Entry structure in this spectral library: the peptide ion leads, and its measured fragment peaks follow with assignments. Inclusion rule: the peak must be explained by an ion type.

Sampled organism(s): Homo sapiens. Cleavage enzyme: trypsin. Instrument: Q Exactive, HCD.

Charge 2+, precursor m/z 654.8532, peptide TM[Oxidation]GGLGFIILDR
1060.61 = 100.0 y10
833.49 = 57.4 y7
175.12 = 39.8 y1
249.09 = 31.3 b2
185.09 = 23.4 b2-CH4SO
1003.59 = 17.0 y9
629.40 = 16.5 y5
516.31 = 16.3 y4
363.13 = 14.2 b4
403.23 = 13.9 y3
946.57 = 13.5 y8
776.46 = 13.1 y6
205.06 = 11.6 M[Oxidation]G internal
290.15 = 8.0 y2
306.11 = 7.3 b3
448.22 = 6.9 a5
622.85 = 5.9 prec-CH4SO(2+)
242.11 = 4.5 b3-CH4SO
262.09 = 4.4 M[Oxidation]GG internal
345.12 = 3.9 b4-H2O
231.08 = 3.9 b2-H2O
318.18 = 3.6 LGF internal
288.10 = 3.6 b3-H2O
120.08 = 3.3 Imm-F
299.13 = 3.2 b4-CH4SO
458.21 = 3.2 b5-H2O
273.12 = 2.9 y2-NH3
476.22 = 2.7 b5
386.20 = 2.5 y3-NH3
431.26 = 2.3 LGFI internal
1143.66 = 2.1 y11-CH4SO
1043.58 = 2.1 y10-NH3
199.18 = 1.8 II-CO internal
412.22 = 1.7 b5-CH4SO
662.30 = 1.6 b7-H2O
158.09 = 1.5 y1-NH3
335.14 = 1.4 a4
793.40 = 1.2 b8
775.38 = 1.2 b8-H2O
375.17 = 1.1 M[Oxidation]GGL internal
616.31 = 1.1 b7-CH4SO
469.24 = 1.1 b6-CH4SO
227.18 = 1.1 II internal
Match confidence: secure

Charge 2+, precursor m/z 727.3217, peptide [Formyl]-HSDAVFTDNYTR
439.16 = 100.0 b4
916.42 = 94.9 y7
166.06 = 64.6 b1
175.12 = 52.3 y1
368.12 = 48.9 b3
136.08 = 46.0 Imm-Y
553.27 = 42.8 y4
769.35 = 38.9 y6
1015.49 = 35.1 y8
253.09 = 31.4 b2
421.15 = 27.1 b4-H2O
718.32 = 25.5 prec-H2O(2+)
225.10 = 22.6 a2
1086.52 = 21.7 y9
1288.57 = 20.7 y11
538.22 = 18.3 b5
520.23 = 15.6 b5-H2O
120.08 = 14.0 Imm-F
Match confidence: probable